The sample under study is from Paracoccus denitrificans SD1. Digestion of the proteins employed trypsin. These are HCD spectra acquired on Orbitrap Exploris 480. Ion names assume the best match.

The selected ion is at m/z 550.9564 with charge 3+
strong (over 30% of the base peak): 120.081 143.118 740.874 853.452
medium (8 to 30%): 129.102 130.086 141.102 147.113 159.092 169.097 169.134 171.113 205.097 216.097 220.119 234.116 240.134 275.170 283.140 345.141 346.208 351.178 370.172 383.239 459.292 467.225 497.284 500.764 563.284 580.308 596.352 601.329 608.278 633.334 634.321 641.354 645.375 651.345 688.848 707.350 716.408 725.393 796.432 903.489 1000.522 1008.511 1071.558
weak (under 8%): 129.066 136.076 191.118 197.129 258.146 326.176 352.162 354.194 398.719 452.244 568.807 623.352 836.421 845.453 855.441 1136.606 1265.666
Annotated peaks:
  147.113 y(1)
  275.170 y(3)
  346.208 y(4)
  459.292 y(5)
  645.375 y(6)
  716.408 y(7)
  845.453 y(8)
  1008.511 y(9)
  1136.606 y(10)
  568.807 y(10)^2
  1265.666 y(11)
  633.334 y(11)^2
  740.874 y(13)^2
  171.113 b(2)
  258.146 b(3)
  688.848 b(12)^2
  129.102 y(1)-18
  130.086 y(1)-17
  240.134 b(3)-18
  143.118 a(2)
  345.141 internal SQE
  136.076 Imm-Y
  159.092 Imm-W
Putative peptide: AVSQEKYEAWLAGAK
Estimated confidence: 99%
PTMs: none
Formula: C75H115N19O23
Share of listed intensity explained: 40%
Backbone bonds with an ion: 12 of 14
Observed mass: 1649.847 Da
Looks chimeric with: PANSPLAFGAEVNHVK [z=3] - b(2) 169.097, b(3) 283.140, b(4) 370.172, y(3) 383.239, b(5) 467.225, y(4) 497.284, b(6) 580.308, y(5) 596.352, b(7) 651.345, y(6) 725.393, y(7) 796.432, y(8) 853.452, b(9) 855.441, y(9) 1000.522, y(10) 1071.558